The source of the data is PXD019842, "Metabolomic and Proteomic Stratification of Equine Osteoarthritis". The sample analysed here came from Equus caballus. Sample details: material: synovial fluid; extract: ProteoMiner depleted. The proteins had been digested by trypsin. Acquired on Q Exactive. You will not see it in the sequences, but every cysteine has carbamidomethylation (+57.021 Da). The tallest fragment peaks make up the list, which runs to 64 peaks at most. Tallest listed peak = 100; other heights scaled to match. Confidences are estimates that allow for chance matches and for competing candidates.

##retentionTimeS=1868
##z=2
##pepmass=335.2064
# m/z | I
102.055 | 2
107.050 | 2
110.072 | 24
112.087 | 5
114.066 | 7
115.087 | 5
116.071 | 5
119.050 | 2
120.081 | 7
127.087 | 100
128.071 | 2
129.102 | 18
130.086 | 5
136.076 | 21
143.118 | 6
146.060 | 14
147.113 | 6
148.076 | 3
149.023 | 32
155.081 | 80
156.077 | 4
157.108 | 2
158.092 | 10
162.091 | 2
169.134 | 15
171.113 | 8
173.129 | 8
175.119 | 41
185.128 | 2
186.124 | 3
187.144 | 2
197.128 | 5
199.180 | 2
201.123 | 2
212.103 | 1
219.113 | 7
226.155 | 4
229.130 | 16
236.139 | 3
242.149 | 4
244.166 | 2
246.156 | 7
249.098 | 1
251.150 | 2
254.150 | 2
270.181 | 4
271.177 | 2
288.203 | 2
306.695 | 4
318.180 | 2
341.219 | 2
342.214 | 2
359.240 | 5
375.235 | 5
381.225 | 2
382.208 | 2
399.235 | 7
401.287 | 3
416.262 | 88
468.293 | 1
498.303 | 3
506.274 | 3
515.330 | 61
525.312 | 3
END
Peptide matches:
#1 GPVGLAR	confident
Chemical formula: C29H52N10O8 | Calculated mass: 668.3970 Da | Mass error: +1.9 ppm | Explained intensity: 69% | Protein: C4a anaphylatoxin (LOC100059239, A0A9L0R7H5) | Protein positions: 750-756 | Protein's organism: Equus caballus
Identified fragments: y1 = 175.119, y2 = 246.156, y3 = 359.240, y4 = 416.262, y5 = 515.330, y6++ = 306.695, b2 = 155.081, b3 = 254.150, y1-H2O = 157.108, y1-NH3 = 158.092, y2-NH3 = 229.130, y3-NH3 = 342.214, y4-NH3 = 399.235, y5-NH3 = 498.303, b3-H2O = 236.139, a2 = 127.087, a3 = 226.155, int. GL-CO = 143.118, int. PV-CO = 169.134, int. GL = 171.113, int. LA = 185.128, int. PV = 197.128, int. GLA = 242.149, int. VGL = 270.181, int. VGLA = 341.219, R-NH3 immonium = 112.087